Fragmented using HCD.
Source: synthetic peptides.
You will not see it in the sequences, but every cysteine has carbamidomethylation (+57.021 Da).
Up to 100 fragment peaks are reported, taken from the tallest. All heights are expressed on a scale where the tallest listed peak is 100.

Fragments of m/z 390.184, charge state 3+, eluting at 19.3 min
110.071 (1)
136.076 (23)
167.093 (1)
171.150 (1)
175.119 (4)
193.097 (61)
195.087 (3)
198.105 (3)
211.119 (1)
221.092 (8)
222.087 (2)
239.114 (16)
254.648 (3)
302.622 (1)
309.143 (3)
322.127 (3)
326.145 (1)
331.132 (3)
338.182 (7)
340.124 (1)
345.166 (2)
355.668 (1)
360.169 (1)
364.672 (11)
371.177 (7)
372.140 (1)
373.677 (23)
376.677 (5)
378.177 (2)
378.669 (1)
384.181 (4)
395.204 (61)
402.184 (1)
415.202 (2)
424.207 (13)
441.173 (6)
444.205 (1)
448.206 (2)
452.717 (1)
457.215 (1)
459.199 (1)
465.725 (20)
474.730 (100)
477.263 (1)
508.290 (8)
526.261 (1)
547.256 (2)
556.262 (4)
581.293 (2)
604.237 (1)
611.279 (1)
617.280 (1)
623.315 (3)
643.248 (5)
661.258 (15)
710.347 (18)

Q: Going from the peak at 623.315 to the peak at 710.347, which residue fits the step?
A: The distance between the peaks is 87.032, which fits the residue mass of serine (S), 87.032.

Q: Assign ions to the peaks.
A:
ion	m/z
immonium H	110.07
immonium Y	136.08
y1	175.12
a2	193.10
y3^2+	198.11
int TH-28	211.12
b2	221.09
int TH	239.11
y4^2+	254.65
b6-18^2+	322.13
int THS	326.15
b6^2+	331.13
y2	338.18
int HSD	340.12
y9^3+	371.18
y3-17	378.18
b7-18^2+	378.67
parent-18^3+	384.18
y3	395.20
y7-18^2+	415.20
y7^2+	424.21
int THSD	441.17
b4	459.20
y8-18^2+	465.73
y8^2+	474.73
y4	508.29
y9-18^2+	547.26
y9^2+	556.26
y5	623.32
b6-18	643.25
b6	661.26
y6	710.35

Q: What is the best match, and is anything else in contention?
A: GYTHSDIGYR, probability 0.99